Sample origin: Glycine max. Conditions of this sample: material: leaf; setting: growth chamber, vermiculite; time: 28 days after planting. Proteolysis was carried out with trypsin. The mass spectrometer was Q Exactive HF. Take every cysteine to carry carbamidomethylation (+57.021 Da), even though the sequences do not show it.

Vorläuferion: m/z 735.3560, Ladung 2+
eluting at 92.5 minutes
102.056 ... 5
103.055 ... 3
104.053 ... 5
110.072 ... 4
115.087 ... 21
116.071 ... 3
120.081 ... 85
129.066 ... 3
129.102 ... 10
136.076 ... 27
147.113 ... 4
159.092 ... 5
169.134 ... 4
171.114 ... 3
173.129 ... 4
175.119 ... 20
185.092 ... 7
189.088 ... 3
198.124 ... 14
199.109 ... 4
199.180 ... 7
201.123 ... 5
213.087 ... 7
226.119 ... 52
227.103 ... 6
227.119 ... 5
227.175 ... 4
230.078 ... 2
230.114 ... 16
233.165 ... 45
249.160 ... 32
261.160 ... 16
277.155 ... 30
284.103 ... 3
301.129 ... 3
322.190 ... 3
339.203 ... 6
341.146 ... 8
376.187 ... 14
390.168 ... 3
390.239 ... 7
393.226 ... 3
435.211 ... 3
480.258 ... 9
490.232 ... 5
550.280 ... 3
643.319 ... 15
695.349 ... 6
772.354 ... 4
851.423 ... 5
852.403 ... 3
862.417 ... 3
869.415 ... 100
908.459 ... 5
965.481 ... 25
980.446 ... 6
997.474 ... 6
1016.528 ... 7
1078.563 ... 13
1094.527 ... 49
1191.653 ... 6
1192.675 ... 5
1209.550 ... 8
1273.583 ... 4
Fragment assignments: {"Imm-E": 102.056, "Imm-F": 120.081, "Imm-Y": 136.076, "y1": 175.119, "DP-CO internal": 185.092, "PQ-CO internal": 198.124, "PE-CO internal": 199.109, "DP internal": 213.087, "PQ internal": 226.119, "PE internal": 227.103, "a2": 233.165, "b2": 261.160, "y2": 322.190, "DPQ internal": 341.146, "b3": 376.187, "PEY internal": 390.168, "y3": 393.226, "y7^2": 435.211, "y4": 480.258, "y8-H2O^2": 490.232, "y5": 643.319, "y7": 869.415, "y8-NH3": 980.446, "y8": 997.474, "y9": 1094.527, "y10": 1209.550}
Ranking: {"FLDPQPEYSAFR": "99%"}
Chemical formula: C69H96N16O20
Precursor mass error: -0.8 ppm
Share of listed intensity explained: 65%
Bond coverage: 9 of 11
Organism: Glycine max
Observed mass: 1468.697 Da
Order not shown by the fragments: F1-L2, P6-E7
Probably mixed in: YIILGGGVSAGYAAR (2+), giving b2 277.155, b3 390.239, y7 695.349, y10 908.459, y11 965.481, y12 1078.563, y13 1191.653